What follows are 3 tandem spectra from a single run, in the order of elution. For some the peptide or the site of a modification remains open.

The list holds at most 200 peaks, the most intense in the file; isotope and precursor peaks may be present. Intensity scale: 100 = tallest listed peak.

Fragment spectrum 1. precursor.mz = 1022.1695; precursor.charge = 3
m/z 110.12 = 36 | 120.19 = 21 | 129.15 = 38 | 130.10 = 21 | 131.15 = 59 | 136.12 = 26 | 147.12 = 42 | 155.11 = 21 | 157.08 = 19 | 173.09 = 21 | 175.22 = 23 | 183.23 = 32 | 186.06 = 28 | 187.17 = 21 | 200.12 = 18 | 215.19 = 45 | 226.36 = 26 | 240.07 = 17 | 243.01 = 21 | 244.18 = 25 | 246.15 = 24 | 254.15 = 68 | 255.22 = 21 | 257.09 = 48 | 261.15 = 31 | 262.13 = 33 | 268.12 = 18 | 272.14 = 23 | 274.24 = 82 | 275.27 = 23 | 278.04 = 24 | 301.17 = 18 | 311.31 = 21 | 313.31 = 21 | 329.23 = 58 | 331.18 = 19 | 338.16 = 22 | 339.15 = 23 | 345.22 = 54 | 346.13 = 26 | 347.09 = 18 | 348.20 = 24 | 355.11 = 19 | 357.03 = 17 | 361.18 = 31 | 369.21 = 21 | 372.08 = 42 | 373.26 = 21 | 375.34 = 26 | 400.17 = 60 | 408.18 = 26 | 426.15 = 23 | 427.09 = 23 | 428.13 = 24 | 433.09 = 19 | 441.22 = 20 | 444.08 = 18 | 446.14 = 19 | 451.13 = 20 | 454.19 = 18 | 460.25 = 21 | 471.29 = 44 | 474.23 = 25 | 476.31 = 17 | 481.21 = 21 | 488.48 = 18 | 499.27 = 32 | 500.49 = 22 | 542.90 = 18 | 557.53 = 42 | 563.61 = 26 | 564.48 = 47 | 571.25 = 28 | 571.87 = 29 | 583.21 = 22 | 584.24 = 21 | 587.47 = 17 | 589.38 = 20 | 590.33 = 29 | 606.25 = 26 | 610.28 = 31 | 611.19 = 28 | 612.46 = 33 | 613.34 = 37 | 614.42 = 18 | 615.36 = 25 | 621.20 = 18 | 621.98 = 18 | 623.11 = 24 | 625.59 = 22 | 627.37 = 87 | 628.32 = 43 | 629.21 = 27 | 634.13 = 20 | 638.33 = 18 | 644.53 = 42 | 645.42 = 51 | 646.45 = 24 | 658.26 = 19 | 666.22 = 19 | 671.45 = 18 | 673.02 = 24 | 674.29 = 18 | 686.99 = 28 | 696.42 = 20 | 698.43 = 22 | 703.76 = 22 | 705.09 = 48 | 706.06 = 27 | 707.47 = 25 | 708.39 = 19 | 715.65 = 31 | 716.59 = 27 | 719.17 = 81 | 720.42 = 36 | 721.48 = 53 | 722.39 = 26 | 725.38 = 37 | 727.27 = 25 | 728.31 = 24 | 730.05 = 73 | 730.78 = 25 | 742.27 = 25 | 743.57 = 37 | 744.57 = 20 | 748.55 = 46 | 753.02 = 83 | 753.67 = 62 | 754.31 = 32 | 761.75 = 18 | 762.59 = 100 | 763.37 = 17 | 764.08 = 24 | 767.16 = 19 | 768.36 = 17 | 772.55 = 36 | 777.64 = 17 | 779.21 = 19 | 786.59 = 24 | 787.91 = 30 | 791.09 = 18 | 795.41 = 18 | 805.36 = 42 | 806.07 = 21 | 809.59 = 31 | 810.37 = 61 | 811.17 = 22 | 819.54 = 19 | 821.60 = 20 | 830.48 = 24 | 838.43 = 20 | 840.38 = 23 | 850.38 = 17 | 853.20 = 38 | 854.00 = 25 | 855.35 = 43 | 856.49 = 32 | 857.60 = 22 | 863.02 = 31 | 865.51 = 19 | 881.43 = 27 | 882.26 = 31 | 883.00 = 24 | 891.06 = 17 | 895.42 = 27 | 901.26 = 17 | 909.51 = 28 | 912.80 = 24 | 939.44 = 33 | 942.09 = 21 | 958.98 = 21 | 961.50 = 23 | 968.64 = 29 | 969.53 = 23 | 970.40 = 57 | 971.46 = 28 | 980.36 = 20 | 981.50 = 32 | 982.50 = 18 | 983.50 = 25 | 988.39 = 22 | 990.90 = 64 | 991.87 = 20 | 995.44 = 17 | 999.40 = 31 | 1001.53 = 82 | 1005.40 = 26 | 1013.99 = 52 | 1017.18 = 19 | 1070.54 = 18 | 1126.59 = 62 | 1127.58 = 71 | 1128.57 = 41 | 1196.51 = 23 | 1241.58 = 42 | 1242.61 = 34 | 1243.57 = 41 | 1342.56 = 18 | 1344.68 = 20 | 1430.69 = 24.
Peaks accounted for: 147.12 y1 +K, 261.15 y2 +N, 471.29 y4 +PL, 627.37 y5 +R, 742.27 y6 +D, 855.35 y7 +L, 968.64 y8 +L, 1126.59 y10 +GT, 1241.58 y11 +N(+0.98), 1342.56 y12 +T, 715.65 y13^2+ +S, 274.24 b2 +LC(+57.02), 345.22 b3 +A, 474.23 b4 +E, 725.38 b6 +HN, 881.43 b7 +R, 970.40 b16^2+, 129.15 y1-H2O, 246.15 a2, 110.12 immonium H, 120.19 immonium F, 136.12 immonium Y, 628.32 y5 13C, 969.53 y8 13C, 1242.61 y11 13C
Putative peptide: LC(+57.02)AEHNRPYM(+15.99)FSISTN(+0.98)GTLLDRPLNK (prob. 0.85)
Chemical formula: C132H210N38O42S2 | Calculated monoisotopic mass: 3063.4906 Da

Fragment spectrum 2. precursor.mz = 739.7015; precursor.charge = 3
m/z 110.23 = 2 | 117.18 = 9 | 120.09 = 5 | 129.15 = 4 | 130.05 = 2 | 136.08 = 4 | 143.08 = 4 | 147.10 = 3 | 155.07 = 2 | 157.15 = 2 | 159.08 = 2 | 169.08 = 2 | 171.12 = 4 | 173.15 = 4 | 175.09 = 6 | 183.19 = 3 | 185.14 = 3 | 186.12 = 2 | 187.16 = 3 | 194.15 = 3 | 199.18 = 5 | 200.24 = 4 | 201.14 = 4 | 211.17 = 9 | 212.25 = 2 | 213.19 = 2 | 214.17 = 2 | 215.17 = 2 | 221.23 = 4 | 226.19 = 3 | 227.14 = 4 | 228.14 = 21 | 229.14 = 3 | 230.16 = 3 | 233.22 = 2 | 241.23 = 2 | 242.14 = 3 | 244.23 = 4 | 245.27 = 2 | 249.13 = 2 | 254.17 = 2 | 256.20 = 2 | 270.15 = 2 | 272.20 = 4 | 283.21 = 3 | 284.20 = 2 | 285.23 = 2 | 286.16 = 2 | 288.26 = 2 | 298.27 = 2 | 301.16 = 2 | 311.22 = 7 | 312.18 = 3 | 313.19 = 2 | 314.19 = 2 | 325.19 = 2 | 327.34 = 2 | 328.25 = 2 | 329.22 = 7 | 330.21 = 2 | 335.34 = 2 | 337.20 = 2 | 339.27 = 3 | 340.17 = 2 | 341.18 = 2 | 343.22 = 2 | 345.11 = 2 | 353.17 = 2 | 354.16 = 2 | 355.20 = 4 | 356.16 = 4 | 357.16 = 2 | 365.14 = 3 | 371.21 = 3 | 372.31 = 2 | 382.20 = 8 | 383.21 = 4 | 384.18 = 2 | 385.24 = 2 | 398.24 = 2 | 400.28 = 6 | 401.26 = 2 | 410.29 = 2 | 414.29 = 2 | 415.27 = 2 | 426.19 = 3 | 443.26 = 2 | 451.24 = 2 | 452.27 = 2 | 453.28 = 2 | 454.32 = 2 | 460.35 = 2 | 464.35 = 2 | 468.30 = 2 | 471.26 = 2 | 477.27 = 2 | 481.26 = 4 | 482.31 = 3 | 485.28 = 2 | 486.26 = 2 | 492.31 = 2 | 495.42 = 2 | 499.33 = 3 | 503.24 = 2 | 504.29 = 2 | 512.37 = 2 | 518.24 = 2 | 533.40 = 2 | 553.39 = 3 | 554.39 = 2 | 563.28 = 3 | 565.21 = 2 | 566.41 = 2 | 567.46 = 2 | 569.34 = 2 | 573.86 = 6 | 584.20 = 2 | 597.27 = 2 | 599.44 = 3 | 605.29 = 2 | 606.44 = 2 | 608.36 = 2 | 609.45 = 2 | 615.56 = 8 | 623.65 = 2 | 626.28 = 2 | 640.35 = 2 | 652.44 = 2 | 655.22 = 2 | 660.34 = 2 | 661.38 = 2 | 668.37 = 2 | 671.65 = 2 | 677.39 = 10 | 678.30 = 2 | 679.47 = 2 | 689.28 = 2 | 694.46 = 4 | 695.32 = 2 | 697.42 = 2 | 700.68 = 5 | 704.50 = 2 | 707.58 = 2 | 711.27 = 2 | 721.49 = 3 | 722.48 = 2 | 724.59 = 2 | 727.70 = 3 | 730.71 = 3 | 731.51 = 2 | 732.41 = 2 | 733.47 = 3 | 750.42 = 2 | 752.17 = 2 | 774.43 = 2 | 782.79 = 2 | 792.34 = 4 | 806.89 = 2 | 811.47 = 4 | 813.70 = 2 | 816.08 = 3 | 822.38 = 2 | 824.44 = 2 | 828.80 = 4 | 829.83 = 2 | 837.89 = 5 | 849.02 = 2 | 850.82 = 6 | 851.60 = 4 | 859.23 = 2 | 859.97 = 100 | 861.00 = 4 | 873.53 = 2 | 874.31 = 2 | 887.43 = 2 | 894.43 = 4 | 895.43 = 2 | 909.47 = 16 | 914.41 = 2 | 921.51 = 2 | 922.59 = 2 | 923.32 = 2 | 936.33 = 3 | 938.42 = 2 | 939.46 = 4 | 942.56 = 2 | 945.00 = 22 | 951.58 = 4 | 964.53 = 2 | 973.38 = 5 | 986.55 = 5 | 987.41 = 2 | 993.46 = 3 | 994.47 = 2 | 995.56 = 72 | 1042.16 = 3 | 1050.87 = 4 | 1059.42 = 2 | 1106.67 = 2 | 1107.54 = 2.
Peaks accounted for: none made
Putative peptide: none found

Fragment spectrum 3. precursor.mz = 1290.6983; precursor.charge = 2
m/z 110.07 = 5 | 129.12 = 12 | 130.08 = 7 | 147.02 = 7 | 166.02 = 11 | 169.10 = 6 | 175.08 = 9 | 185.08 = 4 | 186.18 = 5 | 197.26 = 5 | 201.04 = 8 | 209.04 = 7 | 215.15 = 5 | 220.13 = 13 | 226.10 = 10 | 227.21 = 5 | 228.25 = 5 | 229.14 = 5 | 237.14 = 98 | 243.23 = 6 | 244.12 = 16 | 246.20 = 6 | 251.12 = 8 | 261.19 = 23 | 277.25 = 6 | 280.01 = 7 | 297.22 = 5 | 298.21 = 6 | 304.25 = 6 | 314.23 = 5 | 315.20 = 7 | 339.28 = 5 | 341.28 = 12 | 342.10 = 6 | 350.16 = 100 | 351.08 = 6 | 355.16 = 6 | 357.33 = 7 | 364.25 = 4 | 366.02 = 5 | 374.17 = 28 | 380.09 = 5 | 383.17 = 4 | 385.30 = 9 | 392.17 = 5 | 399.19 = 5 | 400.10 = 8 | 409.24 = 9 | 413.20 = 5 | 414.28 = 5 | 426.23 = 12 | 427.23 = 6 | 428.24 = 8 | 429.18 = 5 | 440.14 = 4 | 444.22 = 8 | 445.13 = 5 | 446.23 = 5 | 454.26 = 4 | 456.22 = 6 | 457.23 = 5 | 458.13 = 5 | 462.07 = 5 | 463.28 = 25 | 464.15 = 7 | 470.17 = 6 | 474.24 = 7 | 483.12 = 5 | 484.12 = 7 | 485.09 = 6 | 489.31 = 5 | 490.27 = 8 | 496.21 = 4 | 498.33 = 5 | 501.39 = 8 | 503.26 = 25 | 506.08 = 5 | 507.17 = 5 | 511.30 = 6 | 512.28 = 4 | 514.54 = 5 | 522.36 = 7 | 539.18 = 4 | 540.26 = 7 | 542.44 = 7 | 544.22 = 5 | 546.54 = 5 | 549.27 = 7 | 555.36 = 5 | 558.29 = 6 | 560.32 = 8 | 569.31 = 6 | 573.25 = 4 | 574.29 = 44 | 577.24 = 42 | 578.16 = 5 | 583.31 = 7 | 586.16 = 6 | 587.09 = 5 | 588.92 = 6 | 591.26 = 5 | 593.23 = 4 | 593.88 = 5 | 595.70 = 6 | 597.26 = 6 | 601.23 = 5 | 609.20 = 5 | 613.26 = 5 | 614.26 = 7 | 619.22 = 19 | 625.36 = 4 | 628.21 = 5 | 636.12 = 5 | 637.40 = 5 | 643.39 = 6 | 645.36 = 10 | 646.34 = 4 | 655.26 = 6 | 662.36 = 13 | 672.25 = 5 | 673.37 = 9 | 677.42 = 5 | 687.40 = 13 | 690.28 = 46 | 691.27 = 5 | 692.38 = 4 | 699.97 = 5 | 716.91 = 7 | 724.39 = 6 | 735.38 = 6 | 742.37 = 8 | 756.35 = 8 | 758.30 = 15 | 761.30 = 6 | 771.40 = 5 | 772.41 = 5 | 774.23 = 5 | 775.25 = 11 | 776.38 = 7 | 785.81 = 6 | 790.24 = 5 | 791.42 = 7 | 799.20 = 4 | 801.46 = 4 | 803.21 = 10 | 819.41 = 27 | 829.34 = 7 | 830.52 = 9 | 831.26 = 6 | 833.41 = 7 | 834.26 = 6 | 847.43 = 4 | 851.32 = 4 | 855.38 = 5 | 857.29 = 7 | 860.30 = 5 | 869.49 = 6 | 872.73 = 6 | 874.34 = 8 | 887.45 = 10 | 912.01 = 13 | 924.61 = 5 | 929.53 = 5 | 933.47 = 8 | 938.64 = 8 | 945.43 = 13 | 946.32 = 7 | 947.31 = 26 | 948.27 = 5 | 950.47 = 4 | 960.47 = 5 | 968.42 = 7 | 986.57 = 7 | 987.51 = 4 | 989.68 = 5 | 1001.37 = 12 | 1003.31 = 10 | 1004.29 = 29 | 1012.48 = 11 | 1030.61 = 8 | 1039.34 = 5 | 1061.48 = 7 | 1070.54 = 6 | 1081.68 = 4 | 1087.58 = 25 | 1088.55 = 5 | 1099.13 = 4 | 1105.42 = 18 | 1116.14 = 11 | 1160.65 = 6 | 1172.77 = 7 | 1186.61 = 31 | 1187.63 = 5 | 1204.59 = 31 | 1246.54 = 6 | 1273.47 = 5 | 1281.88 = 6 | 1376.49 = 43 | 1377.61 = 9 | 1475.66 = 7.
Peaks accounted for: 147.02 y1 +K, 261.19 y2 +N, 374.17 y3 +L, 503.26 y4 +E, 574.29 y5 +A, 687.40 y6 +L, 758.30 y7 +A, 887.45 y8 +E, 1001.37 y9 +N, 1376.49 y12 +PMF, 1475.66 y13 +V, 1116.14 y19^2+, 237.14 b2 +VH, 350.16 b3 +I, 463.28 b4 +I, 577.24 b5 +N, 690.28 b6 +L, 819.41 b7 +E, 1105.42 b9 +K(+57.02)T, 1204.59 b10 +V, 912.01 b15^2+, 129.12 y1-H2O, 244.12 y2-NH3, 560.32 b5-NH3, 673.37 b6-NH3, 801.46 b7-H2O, 986.57 b8-H2O, 1087.58 b9-H2O, 1186.61 b10-H2O, 209.04 a2, 549.27 a5, 662.36 a6, 791.42 a7, 1004.29 b8 or b17^2+, 110.07 immonium H, 351.08 b3 13C, 464.15 b4 13C, 578.16 b5 13C, 691.27 b6 13C, 1377.61 y12 13C
Putative peptide: VHIINLEK(+57.02)TVPMFNEALAELNK (prob. 0.75)

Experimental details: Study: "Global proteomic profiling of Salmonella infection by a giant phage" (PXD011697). Organism of origin: Salmonella phage SPN3US. The sample: material: cells; medium: M9CA medium with glucose. Digestion was done with trypsin. The measurements were made on Orbitrap Fusion Lumos. MS2 resolution: low (0.5 m/z tolerance).